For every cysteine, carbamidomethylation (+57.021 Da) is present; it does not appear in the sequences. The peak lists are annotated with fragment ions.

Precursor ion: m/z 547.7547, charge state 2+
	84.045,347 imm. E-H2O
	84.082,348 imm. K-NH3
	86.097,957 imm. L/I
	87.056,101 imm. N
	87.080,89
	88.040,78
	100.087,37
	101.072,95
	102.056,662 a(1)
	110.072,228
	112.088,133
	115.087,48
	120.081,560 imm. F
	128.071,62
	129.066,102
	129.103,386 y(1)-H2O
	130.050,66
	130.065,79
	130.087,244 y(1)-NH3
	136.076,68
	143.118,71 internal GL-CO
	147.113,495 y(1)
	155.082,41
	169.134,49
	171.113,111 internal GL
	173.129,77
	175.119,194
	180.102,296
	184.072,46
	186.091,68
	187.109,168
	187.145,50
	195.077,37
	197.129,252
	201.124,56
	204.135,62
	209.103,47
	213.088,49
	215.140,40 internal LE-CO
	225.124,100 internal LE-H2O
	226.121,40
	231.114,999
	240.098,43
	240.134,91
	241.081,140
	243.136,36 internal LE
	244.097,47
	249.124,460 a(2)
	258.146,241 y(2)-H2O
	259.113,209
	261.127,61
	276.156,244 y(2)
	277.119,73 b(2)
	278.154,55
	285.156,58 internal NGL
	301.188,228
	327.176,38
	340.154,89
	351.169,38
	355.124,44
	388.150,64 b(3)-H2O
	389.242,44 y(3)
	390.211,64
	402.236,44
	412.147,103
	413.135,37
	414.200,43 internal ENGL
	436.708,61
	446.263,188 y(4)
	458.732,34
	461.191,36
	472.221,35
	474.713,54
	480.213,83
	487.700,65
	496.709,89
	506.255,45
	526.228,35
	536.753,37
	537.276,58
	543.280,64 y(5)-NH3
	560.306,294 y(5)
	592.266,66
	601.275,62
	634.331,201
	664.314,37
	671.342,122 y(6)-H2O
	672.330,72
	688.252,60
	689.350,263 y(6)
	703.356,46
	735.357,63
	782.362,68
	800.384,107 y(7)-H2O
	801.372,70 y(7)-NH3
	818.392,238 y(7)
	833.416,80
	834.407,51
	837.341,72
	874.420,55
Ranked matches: {"EFEENGLEK": "99%"}
Modifications: none
Molecular formula: C47H71N11O19
Matched intensity: 52%
Protein match: 17S U2 SnRNP complex component HTATSF1 (HTATSF1, O43719)
Taxon: Homo sapiens
Neutral mass: 1093.495 Da
Order taken from the database: E1-F2

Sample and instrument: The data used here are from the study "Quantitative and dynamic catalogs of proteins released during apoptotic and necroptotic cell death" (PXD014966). Sample: Homo sapiens. Sample conditions: time: 7 h; method: label-free. The peptides come from proteins digested with trypsin. Fragmentation technique: HCD.